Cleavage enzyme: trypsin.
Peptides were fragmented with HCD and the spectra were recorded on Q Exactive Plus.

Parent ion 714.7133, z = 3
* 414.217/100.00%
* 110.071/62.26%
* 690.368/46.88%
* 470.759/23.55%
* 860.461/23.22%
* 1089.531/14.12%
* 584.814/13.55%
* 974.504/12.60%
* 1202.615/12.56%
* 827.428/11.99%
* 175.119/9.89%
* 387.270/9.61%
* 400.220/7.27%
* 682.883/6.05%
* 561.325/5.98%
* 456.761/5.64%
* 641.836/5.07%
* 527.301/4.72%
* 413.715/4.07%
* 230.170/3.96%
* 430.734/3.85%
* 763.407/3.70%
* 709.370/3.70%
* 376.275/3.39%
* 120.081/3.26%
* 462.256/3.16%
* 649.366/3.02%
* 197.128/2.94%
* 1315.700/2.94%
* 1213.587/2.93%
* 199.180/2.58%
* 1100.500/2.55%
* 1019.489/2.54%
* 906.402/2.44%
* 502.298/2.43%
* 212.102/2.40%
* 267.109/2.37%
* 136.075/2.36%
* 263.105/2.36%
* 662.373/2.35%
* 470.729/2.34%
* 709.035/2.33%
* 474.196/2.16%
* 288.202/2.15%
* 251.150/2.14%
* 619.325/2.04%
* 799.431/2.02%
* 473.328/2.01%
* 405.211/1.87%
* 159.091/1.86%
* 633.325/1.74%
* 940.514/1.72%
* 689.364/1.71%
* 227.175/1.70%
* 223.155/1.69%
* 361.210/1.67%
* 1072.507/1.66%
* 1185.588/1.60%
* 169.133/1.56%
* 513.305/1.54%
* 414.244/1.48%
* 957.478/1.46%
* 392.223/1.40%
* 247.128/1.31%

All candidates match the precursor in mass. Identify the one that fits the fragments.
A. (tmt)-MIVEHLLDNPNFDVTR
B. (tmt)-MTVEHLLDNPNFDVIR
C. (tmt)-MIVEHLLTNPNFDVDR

Which one? B, (tmt)-MTVEHLLDNPNFDVIR. Matching the b and y ions to the spectrum gives 2 for A, 23 for B and 2 for C.

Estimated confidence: 99%
Assigned peaks: 110.071 = immonium H; 120.081 = immonium F; 175.119 = y1; 199.180 = int. LL-CO; 212.102 = int. NP; 223.155 = int. HL-CO; 227.175 = int. LL; 230.170 = cleaved tag; 251.150 = int. HL; 267.109 = int. EH; 288.202 = y2; 361.210 = b1; 387.270 = y3; 405.211 = b5-H2O^2; 414.217 = b5^2; 430.734 = y7^2; 462.256 = b2; 470.759 = b6^2; 474.196 = int. PNFD; 502.298 = y4; 527.301 = b7^2; 561.325 = b3; 584.814 = b8^2; 633.325 = b9-NH3^2; 641.836 = b9^2; 649.366 = y5; 662.373 = a4; 690.368 = b4; 709.035 = p-NH3^3; 709.370 = p-NH3^3 M+1; 763.407 = y6; 799.431 = a5; 827.428 = b5; 860.461 = y7; 940.514 = b6; 957.478 = y8-NH3; 974.504 = y8; 1072.507 = y9-NH3; 1089.531 = y9; 1185.588 = y10-NH3; 1202.615 = y10; 1315.700 = y11